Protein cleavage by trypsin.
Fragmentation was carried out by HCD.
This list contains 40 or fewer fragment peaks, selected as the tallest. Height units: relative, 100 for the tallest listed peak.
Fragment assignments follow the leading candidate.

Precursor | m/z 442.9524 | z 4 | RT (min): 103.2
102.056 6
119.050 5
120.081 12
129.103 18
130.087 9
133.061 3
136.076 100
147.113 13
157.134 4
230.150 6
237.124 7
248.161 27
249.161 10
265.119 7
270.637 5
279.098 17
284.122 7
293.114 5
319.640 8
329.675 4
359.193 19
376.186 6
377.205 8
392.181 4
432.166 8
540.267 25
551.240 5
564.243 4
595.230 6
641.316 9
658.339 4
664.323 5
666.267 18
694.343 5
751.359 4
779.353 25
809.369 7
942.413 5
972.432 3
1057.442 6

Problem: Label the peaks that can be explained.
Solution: 102.056: immonium E | 129.103: y1-H2O | 130.087: y1-NH3 | 136.076: immonium Y | 147.113: y1 | 230.150: y2-H2O | 237.124: internal-TY-CO | 248.161: y2 | 265.119: internal-TY | 270.637: y4++ | 279.098: internal-YD | 293.114: internal-YE | 359.193: y3-H2O | 377.205: y3 | 392.181: internal-LYD | 432.166: b3 | 540.267: y4 | 551.240: internal-C(+57.02)RYA | 595.230: b4 | 641.316: y5 | 666.267: b5 | 694.343: y6-H2O | 751.359: a6 | 779.353: b6 | 809.369: y7-H2O | 942.413: b7 | 972.432: y8-H2O | 1057.442: b8

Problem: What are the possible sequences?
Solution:
1) DC(+57.02)RYALYDATYETK: very high